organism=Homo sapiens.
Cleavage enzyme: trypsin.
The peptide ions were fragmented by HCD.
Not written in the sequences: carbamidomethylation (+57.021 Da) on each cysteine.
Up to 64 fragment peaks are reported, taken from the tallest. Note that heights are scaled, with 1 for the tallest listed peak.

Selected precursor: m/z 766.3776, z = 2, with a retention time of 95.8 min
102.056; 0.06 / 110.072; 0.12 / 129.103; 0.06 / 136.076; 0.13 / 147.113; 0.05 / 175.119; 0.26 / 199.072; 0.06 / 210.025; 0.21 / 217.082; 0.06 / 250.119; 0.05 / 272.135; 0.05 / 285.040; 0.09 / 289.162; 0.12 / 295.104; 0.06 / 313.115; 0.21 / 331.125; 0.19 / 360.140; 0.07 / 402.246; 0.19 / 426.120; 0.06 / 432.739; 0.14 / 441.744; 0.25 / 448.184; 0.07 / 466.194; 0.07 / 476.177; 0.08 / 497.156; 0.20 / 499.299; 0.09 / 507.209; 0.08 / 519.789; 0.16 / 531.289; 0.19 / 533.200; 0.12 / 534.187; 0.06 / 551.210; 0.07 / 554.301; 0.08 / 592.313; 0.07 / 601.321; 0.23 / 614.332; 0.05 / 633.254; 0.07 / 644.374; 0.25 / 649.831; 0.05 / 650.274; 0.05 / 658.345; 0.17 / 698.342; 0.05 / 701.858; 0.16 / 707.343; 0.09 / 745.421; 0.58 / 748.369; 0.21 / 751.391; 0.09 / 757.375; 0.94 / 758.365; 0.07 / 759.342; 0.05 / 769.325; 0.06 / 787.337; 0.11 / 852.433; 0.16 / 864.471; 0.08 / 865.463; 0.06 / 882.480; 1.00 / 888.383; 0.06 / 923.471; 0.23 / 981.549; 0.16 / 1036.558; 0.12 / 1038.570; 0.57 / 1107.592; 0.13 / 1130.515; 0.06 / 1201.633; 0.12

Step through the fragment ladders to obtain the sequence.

Precursor at m/z 766.3776 and 2+, hence neutral mass 1530.741 Da.

y ions: C-terminus first, starting mass water plus a proton (19.018):
y1 175.119: +156.101 = R
y2 289.162: +114.043 = N
y3 402.246: +113.084 = L/I
y4 531.289: +129.043 = E
y5 644.374: +113.085 = L/I
y6 745.421: +101.047 = T
y7 882.480: +137.059 = H
y8 981.549: +99.069 = V
y9 1038.570: +57.021 = G
y10 1201.633: +163.063 = Y
The whole peptide (MH+) lies 330.11 above the last y ion, matching a gap that this step does not resolve

b series, read from the N-terminus, beginning at a proton (1.007):
b2 217.082: +216.075 = maybe D + T, or E + S; order not shown
b3 331.125: +114.043 = N
b5 551.210: +220.085 = maybe G + Y; order not shown
b6 650.274: +99.064 = V
b7 787.337: +137.063 = H
b8 888.383: +101.046 = T
b10 1130.515: +242.132 = maybe E + L/I, or K + N; order not shown
Step from the last b ion to MH+ less water: 383.22 = a gap that this step does not resolve

That gives [216.075]NYGVHTLELNR; these steps do not settle the rest. L = Leu or Ile.

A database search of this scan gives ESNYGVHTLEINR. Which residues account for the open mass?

216.075 Da is ES, whose residues add up to 216.075.
The whole peptide comes to 1530.743 Da, against 1530.741 measured.

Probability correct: 99%
Peaks accounted for:
a1: 102.056
immonium H: 110.072
immonium Y: 136.076
y1: 175.119
b2-H2O: 199.072
b2: 217.082
y2-NH3: 272.135
y2: 289.162
b3-H2O: 313.115
b3: 331.125
y3: 402.246
y7-H2O²⁺: 432.739
y7²⁺: 441.744
b4-H2O: 476.177
y9²⁺: 519.789
y4: 531.289
b5-H2O: 533.200
b5-NH3: 534.187
b5: 551.210
y10-H2O²⁺: 592.313
y10²⁺: 601.321
b6-NH3: 633.254
y5: 644.374
y11-NH3²⁺: 649.831
b6: 650.274
y11²⁺: 658.345
y12²⁺: 701.858
y6: 745.421
p-H2O²⁺: 757.375
a7: 759.342
b7-H2O: 769.325
b7: 787.337
y7-H2O: 864.471
y7: 882.480
b8: 888.383
y8: 981.549
y9: 1038.570
b10: 1130.515
y10: 1201.633